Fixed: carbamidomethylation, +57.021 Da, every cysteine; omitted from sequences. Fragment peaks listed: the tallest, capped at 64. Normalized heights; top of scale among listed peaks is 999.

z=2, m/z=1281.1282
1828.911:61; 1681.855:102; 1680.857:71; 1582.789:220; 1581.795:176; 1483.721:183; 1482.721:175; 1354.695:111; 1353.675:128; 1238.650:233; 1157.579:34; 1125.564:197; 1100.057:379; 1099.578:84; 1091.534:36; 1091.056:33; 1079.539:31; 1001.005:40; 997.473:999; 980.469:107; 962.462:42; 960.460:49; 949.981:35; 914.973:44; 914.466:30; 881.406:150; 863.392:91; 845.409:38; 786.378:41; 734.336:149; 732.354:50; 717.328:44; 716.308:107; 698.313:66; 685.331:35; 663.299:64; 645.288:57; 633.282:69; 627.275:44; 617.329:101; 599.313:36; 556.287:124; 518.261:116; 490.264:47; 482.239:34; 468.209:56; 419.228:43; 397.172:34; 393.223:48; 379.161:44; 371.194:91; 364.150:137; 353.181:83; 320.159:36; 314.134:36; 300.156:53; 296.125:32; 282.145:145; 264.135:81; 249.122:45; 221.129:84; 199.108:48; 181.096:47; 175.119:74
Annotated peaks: y1 175.119 | int. PT-H2O 181.096 | int. PT 199.108 | a2 221.129 | b2 249.122 | int. PTT-H2O 282.145 | int. DPT-H2O 296.125 | int. PTT 300.156 | int. DPT 314.134 | int. TAF 320.159 | b3 364.150 | int. PTTA 371.194 | y3 393.223 | int. TAFV 419.228 | int. PTTAF 518.261 | y4 556.287 | int. PTTAFV 617.329 | b6-H2O 645.288 | b6 663.299 | y5 685.331 | b7 734.336 | y6 786.378 | b8-H2O 863.392 | b8 881.406 | y15 2+ 914.466 | y15 2+ 13C 914.973 | y16 2+ 949.981 | b9-H2O 962.462 | b9 980.469 | y8 997.473 | b10 1079.539 | y19-NH3 2+ 1091.056 | y9 1125.564 | y10 1238.650 | y11 1353.675 | y12 1482.721 | y12 13C 1483.721 | y13 1581.795 | y13 13C 1582.789 | y14 1680.857 | y14 13C 1681.855
Sequence: TFDPTTAFVVEDLKPNTEYAFR (99%)
Mods: none | Elemental formula: C118H173N27O37 | Calculated mass: 2560.2486 Da | Precursor mass error: -2.6 ppm | Explained intensity: 74% | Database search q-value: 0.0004 | Order not shown by the fragments: T1-F2, P4-T6, P15-N16, A20-F21

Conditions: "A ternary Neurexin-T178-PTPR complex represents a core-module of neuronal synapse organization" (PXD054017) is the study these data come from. The study's record names Mus musculus and Rattus norvegicus. The proteins had been digested by trypsin.